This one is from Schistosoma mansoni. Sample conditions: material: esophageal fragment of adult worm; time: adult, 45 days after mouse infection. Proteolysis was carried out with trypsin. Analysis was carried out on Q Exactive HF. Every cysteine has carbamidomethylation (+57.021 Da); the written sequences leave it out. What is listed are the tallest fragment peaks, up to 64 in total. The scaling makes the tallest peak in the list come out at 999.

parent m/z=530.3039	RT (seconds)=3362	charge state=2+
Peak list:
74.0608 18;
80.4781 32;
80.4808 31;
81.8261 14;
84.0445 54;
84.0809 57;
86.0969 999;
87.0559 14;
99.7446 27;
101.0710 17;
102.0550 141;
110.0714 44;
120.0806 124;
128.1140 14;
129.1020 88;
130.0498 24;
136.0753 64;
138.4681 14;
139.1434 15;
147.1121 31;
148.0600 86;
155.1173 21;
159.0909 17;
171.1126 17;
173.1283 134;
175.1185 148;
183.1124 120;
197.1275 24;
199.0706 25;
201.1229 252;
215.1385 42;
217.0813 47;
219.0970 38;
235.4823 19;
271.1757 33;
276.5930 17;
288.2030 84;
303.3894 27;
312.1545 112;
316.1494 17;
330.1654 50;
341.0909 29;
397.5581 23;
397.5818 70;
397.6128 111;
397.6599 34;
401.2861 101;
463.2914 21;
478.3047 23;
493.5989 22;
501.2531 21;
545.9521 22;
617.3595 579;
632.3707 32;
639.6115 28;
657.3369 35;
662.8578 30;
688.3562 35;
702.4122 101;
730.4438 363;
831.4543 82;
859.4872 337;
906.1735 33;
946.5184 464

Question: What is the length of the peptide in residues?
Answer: Its length is 9 residues.

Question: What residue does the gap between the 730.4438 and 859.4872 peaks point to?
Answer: The match is glutamate (E): gap 129.0434, residue mass 129.0426.

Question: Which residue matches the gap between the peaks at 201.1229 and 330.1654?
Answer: Difference 129.0425, in line with glutamate (E) (residue mass 129.0426).

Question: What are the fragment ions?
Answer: immonium E-H2O 84.0445, immonium L/I 86.0969, immonium E 102.0550, a2 173.1283, y1 175.1185, b2-H2O 183.1124, internal SE-H2O 199.0706, b2 201.1229, internal SE 217.0813, y2-NH3 271.1757, y2 288.2030, b3-H2O 312.1545, b3 330.1654, y3 401.2861, y5 617.3595, y6 730.4438, y7 859.4872, y8 946.5184

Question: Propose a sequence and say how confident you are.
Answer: LSELSEILR, probability 0.99